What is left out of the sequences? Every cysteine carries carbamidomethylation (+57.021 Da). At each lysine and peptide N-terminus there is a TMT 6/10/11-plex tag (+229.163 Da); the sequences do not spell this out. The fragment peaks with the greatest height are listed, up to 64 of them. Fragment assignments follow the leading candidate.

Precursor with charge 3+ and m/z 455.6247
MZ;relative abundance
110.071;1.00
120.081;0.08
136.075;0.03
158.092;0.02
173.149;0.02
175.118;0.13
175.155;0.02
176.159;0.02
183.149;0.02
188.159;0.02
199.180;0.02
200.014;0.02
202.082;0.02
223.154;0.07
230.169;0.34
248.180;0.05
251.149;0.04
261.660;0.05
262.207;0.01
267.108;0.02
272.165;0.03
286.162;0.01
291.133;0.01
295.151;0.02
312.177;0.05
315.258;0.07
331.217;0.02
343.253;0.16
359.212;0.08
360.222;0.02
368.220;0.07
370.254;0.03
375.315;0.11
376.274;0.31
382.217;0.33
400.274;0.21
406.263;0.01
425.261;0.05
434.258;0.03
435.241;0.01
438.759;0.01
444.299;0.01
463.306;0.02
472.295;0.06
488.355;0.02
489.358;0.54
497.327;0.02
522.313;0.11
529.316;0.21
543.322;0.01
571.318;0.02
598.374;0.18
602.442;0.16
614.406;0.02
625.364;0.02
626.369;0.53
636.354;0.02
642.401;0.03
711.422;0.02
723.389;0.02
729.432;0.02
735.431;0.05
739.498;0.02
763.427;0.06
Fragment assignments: 110.07 Imm-H, 223.15 internal-HI-CO, 230.17 intact tag, 251.15 internal-HI, 267.11 internal-EH, 315.26 a1, 343.25 b1, 370.25 y4^2, 376.27 y1, 382.22 b5^2, 400.27 b2, 438.76 b6^2, 489.36 y2, 497.33 b3, 598.37 a4, 602.44 y3, 626.37 b4, 735.43 a5, 739.50 y4, 763.43 b5
Putative IDs: {"LGPEHIIK": "near certain, 99%"}
Chemical formula: C58[13C]8H111N13[15N]2O15
Calculated mass: 1363.8593 Da
Bond coverage: 7 of 7
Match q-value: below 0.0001
Source protein: E1A-binding protein p400 (Ep400, Q8CHI8)
Location: 2723-2730
Species: Mus musculus
Order not fixed by the main ion series: none

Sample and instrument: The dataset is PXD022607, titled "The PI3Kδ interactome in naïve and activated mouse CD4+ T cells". Sample: Mus musculus. Sample conditions: material: CD4+ T cell blasts; extract: streptavidin affinity purification; mixed: p110δ-AviTag vs control pull-down, unstimulated vs TCR-stimulated. Proteins were subjected to digestion with trypsin. Peptides were fragmented with HCD and the spectra were recorded on Q Exactive Plus.